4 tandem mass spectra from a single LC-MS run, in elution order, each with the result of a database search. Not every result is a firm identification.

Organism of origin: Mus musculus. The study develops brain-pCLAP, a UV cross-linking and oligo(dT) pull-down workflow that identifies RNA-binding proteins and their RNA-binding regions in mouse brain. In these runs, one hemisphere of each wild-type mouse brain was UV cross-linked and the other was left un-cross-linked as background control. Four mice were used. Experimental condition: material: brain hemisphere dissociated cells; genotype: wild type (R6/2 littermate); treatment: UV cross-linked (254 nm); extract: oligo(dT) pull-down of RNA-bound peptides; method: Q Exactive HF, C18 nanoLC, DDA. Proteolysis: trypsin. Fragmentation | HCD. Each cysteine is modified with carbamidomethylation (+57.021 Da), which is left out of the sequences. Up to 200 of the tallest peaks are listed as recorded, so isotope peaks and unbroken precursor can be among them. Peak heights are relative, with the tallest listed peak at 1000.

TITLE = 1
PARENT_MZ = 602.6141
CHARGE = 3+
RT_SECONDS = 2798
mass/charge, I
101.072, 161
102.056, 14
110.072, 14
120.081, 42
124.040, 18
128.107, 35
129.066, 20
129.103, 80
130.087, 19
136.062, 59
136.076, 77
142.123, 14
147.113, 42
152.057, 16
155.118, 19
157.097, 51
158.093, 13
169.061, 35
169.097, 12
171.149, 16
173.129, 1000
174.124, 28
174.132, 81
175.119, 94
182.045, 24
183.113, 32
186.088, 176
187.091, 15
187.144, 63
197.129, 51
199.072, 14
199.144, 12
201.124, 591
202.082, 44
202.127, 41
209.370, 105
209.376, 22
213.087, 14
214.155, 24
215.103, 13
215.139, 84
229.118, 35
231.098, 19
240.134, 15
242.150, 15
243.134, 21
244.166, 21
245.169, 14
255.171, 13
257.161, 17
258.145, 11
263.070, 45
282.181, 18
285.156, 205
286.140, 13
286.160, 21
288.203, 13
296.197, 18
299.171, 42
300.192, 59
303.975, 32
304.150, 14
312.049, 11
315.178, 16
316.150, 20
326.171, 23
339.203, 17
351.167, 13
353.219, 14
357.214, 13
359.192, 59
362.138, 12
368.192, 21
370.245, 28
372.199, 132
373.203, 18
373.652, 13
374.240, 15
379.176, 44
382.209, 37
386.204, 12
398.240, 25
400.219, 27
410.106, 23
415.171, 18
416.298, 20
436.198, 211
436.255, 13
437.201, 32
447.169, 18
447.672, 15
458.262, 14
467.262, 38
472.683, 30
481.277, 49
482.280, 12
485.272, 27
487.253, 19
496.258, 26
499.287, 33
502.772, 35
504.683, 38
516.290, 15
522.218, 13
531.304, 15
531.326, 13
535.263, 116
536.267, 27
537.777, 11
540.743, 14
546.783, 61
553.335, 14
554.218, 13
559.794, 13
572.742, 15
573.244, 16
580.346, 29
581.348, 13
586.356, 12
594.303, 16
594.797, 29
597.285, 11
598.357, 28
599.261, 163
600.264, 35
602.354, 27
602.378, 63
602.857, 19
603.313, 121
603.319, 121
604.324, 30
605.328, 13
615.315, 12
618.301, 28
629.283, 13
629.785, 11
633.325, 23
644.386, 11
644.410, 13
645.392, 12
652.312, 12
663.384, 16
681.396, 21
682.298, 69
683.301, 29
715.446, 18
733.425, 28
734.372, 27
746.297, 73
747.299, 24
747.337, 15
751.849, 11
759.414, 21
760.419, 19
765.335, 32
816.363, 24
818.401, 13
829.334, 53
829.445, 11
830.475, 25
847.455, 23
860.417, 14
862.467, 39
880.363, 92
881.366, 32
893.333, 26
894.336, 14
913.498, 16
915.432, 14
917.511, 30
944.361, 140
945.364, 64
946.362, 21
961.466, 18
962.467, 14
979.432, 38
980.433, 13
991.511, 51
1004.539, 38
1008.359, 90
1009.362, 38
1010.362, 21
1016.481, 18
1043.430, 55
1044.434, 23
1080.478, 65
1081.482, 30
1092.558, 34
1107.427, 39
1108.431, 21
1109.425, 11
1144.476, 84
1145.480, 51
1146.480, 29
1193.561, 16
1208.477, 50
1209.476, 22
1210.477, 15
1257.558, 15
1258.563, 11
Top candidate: TVVGQITVDM[Dioxidation]MYGGM[Oxidation]R (55%); or TVVGQITVDMM[Dioxidation]YGGM[Oxidation]R (35%)
Observed mass: 1804.820 Da
Assigned peaks (best match): 173.129: a2; 201.124: b2; 436.198: y4; 285.156: internal-VGQ; 186.088: internal-GQ; 599.261: y5; 101.072: immonium Q; 944.361: y8-CH4SO; 372.199: y4-CH4SO; 535.263: y5-CH4SO; 175.119: y1; 1008.359: y8; 1144.476: y10-CH4SO; 215.139: internal-IT; 174.132: a2+i; 129.103: internal-VG-CO; 136.076: immonium Y; 945.364: y8-CH4SO+i; 187.144: internal-IT-CO; 300.192: b3; 1043.430: y9-CH4SO; 829.334: y7-CH4SO; 157.097: internal-VG; 1145.480: y10-CH4SO+i; 197.129: internal-IT-H2O; 1208.477: y10; 379.176: y3; 299.171: internal-GQI; 202.127: b2+i; 1107.427: y9; 504.683: y8(2+); 1009.362: y8+i; 467.262: b5-H2O; 600.264: y5+i; 437.201: y4+i; 183.113: b2-H2O; 472.683: y8-CH4SO(2+); 1146.480: y10-CH4SO+2i; 580.346: b6-H2O; 598.357: b6; 485.272: b5; 536.267: y5-CH4SO+i; 400.219: internal-GQIT; 893.333: y7; 398.240: internal-VGQI; 214.155: internal-QI-CO; 410.106: internal-DM[Dioxidation]M; 1044.434: y9-CH4SO+i; 1209.476: y10+i; 286.160: internal-VGQ+i; 681.396: b7-H2O; 1010.362: y8+2i; 946.362: y8-CH4SO+2i; 1108.431: y9+i; 316.150: internal-TVD; 415.171: y7-CH4SO(2+); 447.169: y7(2+); 282.181: b3-H2O; 373.203: y4-CH4SO+i; 339.203: b4-H2O; 913.498: b9; 315.178: y3-CH4SO; 171.149: internal-VV-CO; 1257.558: y11-CH4SO; 447.672: y7(2+)+i; 187.091: internal-GQ+i; 242.150: internal-QI; 1210.477: y10+2i; 894.336: y7+i; 215.103: internal-VD; 522.218: y9-CH4SO(2+); 581.348: b6-H2O+i; 554.218: y9(2+); 357.214: b4; 158.093: y1-NH3; 199.144: internal-VV; 1258.563: y11-CH4SO+i; 1109.425: y9+2i

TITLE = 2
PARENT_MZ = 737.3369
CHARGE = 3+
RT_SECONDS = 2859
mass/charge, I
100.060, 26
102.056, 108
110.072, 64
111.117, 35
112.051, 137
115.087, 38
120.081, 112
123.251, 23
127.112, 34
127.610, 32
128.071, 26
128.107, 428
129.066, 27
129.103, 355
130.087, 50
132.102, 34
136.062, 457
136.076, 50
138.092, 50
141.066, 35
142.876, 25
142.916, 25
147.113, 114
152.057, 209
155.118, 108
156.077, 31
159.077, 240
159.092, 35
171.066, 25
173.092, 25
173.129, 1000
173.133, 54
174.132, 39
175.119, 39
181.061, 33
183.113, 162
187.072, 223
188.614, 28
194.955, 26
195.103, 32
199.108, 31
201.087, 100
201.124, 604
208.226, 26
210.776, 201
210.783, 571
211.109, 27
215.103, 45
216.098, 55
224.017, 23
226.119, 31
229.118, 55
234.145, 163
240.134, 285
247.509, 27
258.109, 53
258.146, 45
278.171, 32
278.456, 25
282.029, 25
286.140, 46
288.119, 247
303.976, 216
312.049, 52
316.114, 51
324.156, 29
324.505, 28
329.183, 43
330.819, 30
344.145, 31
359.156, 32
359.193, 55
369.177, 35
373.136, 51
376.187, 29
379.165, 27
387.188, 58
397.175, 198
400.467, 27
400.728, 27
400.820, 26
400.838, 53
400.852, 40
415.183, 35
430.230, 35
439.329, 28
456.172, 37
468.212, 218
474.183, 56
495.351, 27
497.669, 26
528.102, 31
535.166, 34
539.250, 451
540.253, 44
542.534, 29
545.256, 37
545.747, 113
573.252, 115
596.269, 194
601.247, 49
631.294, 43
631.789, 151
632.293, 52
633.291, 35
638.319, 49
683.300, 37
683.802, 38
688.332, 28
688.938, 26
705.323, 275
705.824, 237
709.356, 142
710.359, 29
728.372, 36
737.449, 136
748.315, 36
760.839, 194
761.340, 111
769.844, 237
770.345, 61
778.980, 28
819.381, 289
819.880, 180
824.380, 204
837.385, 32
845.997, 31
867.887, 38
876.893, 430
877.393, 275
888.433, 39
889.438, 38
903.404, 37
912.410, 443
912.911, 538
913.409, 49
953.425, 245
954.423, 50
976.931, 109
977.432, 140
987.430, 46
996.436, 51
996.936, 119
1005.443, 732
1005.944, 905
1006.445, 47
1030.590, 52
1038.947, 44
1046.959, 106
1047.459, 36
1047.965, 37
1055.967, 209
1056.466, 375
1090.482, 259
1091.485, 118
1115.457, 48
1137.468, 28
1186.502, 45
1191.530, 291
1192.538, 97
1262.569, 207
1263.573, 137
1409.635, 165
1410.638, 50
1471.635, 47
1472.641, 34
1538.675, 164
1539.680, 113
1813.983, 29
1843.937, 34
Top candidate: VTGEADVEFATHEDAVAAM[Dioxidation]SK (90%)
Matched intensity: 75% | Organism: Mus musculus | Observed mass: 2208.989 Da
Assigned peaks: 173.129: a2; 1005.944: y19(2+)+i; 1005.443: y19(2+); 201.124: b2; 912.911: y17(2+)+i; 539.250: y5; 912.410: y17(2+); 876.893: y16(2+); 1056.466: y20(2+)+i; 129.103: y1-H2O; 1191.530: y11; 819.381: y15(2+); 240.134: b3-H2O; 877.393: y16(2+)+i; 705.323: y13(2+); 1090.482: y10; 288.119: internal-TGE; 953.425: y9; 159.077: internal-TG; 769.844: y14(2+); 705.824: y13(2+)+i; 187.072: internal-GE; 468.212: y4; 1055.967: y20(2+); 1262.569: y12; 824.380: y8; 397.175: y3; 596.269: y11(2+); 760.839: y14-H2O(2+); 819.880: y15(2+)+i; 1409.635: y13; 1538.675: y14; 234.145: y2; 183.113: b2-H2O; 631.789: y12(2+); 709.356: y7; 977.432: y18(2+)+i; 1263.573: y12+i; 996.936: y19-NH3(2+); 1091.485: y10+i; 573.252: b6; 147.113: y1; 545.747: y10(2+); 1539.680: y14+i; 120.081: immonium F; 761.340: y14-H2O(2+)+i; 976.931: y18(2+); 102.056: immonium E; 1046.959: y20-H2O(2+); 201.087: internal-EA; 1192.538: y11+i; 110.072: immonium H; 770.345: y14(2+)+i; 387.188: b4; 229.118: internal-VE; 359.193: a4; 258.109: internal-GEA; 632.293: y12(2+)+i; 373.136: internal-GEAD; 996.436: y19-H2O(2+); 316.114: internal-EAD; 954.423: y9+i; 1410.638: y13+i; 130.087: y1-NH3; 638.319: y6; 913.409: y17(2+)+2i; 1006.445: y19(2+)+2i; 286.140: internal-ADV; 215.103: internal-DV; 258.146: b3; 540.253: y5+i; 174.132: a2+i; 867.887: y16-H2O(2+); 545.256: a6; 903.404: y17-H2O(2+); 1047.965: y20-H2O(2+)+2i; 1047.459: y20-H2O(2+)+i; 369.177: b4-H2O; 141.066: internal-TG-H2O; 415.183: internal-EADV; 359.156: internal-TGEA; 344.145: internal-DVE; 710.359: y7+i; 376.187: internal-VEF; 379.165: y3-H2O; 211.109: internal-VE-H2O; 173.092: internal-AT

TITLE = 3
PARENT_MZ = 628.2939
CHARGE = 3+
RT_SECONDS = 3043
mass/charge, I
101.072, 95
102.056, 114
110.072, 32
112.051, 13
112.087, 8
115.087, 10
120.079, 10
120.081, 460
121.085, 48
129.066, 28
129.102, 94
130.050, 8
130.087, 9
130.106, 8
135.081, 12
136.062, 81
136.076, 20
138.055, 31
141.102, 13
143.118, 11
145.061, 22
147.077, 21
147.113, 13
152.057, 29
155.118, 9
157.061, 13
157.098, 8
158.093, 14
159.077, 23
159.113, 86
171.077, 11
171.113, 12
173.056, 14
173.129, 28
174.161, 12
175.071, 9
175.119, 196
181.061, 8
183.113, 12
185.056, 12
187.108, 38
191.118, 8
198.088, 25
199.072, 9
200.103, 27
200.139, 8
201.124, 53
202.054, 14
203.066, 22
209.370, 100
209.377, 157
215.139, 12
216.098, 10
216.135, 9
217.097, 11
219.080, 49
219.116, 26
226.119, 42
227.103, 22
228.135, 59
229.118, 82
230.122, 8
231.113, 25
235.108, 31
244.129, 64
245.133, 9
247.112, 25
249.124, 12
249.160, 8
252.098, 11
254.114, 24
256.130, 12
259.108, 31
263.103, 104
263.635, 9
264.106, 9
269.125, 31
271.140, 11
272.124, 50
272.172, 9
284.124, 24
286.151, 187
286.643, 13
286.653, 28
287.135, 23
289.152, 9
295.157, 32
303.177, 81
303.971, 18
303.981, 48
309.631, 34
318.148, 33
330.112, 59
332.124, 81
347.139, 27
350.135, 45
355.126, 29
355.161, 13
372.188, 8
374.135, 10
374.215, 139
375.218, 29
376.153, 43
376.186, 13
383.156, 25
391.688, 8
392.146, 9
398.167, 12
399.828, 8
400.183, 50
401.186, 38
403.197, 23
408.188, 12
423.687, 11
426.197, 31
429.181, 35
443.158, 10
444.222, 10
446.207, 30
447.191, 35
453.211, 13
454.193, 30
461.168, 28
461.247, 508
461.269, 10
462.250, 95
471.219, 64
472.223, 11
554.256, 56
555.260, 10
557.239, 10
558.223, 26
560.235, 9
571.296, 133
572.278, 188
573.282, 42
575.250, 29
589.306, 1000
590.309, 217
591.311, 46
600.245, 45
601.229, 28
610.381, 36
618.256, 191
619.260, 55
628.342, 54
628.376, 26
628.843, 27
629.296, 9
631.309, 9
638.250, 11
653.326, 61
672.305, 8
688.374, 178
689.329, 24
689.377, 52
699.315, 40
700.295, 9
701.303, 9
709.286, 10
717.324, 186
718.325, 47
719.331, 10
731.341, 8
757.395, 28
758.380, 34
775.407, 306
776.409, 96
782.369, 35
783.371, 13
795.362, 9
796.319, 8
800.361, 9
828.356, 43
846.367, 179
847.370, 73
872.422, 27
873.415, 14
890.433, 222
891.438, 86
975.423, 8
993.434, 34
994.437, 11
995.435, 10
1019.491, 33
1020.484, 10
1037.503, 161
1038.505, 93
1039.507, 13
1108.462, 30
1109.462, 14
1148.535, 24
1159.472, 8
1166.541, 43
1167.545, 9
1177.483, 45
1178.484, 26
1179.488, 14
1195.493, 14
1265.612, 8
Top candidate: N[Deamidated]GVQAM[Oxidation]VEFDSVQSAQR (98%)
Matched intensity: 82% | Organism: Mus musculus | Observed mass: 1881.860 Da
Assigned peaks: 589.306: y5; 461.247: y4; 120.081: immonium F; 775.407: y7; 890.433: y8; 590.309: y5+i; 175.119: y1; 618.256: b6; 572.278: y5-NH3; 286.151: y2-NH3; 717.324: b7; 846.367: b8; 688.374: y6; 1037.503: y9; 374.215: y3; 571.296: y5-H2O; 102.056: immonium E; 263.103: internal-FD; 776.409: y7+i; 101.072: immonium Q; 462.250: y4+i; 129.102: internal-GV-CO; 1038.505: y9+i; 159.113: internal-SV-CO; 891.438: y8+i; 229.118: internal-VE; 332.124: internal-FDS-H2O; 303.177: y2; 847.370: b8+i; 471.219: b5; 244.129: a3; 653.326: b7-CH4SO; 228.135: internal-VQ; 554.256: b6-CH4SO; 619.260: b6+i; 201.124: internal-VE-CO; 689.377: y6+i; 272.124: b3; 400.183: b4; 219.080: internal-AM[Oxidation]; 121.085: immonium F+i; 718.325: b7+i; 591.311: y5+2i; 600.245: b6-H2O; 1177.483: b11-H2O; 350.135: internal-FDS; 376.153: internal-M[Oxidation]VE; 1166.541: y10; 828.356: b8-H2O; 573.282: y5-NH3+i; 699.315: b7-H2O; 187.108: internal-SV; 447.191: internal-AM[Oxidation]VE; 782.369: b8-CH4SO; 758.380: y7-NH3; 993.434: b9; 1019.491: y9-H2O; 318.148: internal-AM[Oxidation]V; 295.157: y5(2+); 235.108: internal-FD-CO; 269.125: internal-QSA-H2O; 454.193: b5-NH3; 1108.462: b10; 446.207: internal-VQAM[Oxidation]; 375.218: y3+i; 757.395: y7-H2O; 601.229: b6-NH3; 347.139: internal-QAM[Oxidation]; 872.422: y8-H2O; 200.103: internal-QA; 1178.484: b11-H2O+i; 219.116: internal-M[Oxidation]V-CO; 198.088: internal-QS-H2O; 247.112: internal-M[Oxidation]V; 383.156: b4-NH3; 254.114: b3-H2O; 1148.535: y10-H2O; 689.329: a7; 159.077: internal-SA; 287.135: internal-QSA; 145.061: a2; 203.066: internal-DS; 173.056: b2; 1179.488: b11-H2O+2i; 1109.462: b10+i; 1195.493: b11; 158.093: y1-NH3; 873.415: y8-NH3; 1039.507: y9+2i; 286.643: y5-NH3(2+); 453.211: b5-H2O; 376.186: internal-VEF; 783.371: b8-CH4SO+i; 185.056: internal-DS-H2O; 472.223: b5+i; 994.437: b9+i; 719.331: b7+2i; 444.222: y4-NH3; 374.135: internal-EFD-H2O; 216.098: internal-QS; 995.435: b9+2i; 555.260: b6-CH4SO+i; 264.106: internal-FD+i; 392.146: internal-EFD; 700.295: b7-NH3; 175.071: internal-DS-CO; 1167.545: y10+i; 245.133: a3+i; 701.303: b7-NH3+i; 1265.612: y11; 975.423: b9-H2O; 130.106: internal-GV-CO+i; 200.139: internal-VQ-CO; 157.098: internal-GV; 230.122: internal-VE+i; 112.087: immonium R-NH3; 372.188: a4

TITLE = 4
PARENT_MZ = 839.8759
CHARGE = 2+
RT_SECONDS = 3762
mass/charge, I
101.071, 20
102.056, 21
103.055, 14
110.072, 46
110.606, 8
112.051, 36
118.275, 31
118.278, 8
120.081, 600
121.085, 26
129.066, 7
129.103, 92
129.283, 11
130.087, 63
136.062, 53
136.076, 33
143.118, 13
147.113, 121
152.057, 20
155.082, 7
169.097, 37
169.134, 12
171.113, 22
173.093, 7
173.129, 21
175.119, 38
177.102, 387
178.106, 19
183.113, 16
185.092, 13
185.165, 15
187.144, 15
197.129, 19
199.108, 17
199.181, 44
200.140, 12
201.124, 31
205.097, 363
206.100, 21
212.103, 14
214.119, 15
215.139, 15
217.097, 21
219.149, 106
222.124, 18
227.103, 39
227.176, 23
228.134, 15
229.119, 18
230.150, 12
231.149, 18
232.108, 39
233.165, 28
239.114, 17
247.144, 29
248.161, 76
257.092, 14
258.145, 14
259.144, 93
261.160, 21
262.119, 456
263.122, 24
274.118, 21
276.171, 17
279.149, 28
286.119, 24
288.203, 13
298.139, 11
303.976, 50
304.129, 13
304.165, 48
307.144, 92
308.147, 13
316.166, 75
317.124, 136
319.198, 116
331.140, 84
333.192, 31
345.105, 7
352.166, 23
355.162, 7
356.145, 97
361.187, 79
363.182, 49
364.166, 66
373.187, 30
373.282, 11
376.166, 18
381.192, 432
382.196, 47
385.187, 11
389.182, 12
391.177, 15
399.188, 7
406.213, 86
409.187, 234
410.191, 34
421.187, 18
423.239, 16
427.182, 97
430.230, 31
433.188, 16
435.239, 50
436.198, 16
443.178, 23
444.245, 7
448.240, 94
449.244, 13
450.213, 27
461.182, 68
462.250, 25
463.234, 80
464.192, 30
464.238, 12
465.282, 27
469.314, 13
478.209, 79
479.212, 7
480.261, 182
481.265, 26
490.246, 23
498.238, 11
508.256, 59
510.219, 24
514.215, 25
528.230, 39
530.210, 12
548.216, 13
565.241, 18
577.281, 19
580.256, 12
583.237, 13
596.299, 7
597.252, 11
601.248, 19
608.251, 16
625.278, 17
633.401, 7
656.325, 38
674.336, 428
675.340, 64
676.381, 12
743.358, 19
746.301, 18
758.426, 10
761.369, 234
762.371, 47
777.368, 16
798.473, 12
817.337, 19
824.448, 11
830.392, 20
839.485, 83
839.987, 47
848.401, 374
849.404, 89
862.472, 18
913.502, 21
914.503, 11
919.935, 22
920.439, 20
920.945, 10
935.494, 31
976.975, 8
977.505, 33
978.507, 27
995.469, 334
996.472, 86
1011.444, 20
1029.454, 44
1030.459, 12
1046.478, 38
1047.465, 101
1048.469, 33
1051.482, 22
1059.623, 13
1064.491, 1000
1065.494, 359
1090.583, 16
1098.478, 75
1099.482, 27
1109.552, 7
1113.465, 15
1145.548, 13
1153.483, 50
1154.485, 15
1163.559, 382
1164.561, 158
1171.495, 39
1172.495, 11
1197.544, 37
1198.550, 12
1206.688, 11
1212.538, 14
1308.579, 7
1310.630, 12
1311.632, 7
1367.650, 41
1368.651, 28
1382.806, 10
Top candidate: unassigned
Observed mass: 1677.737 Da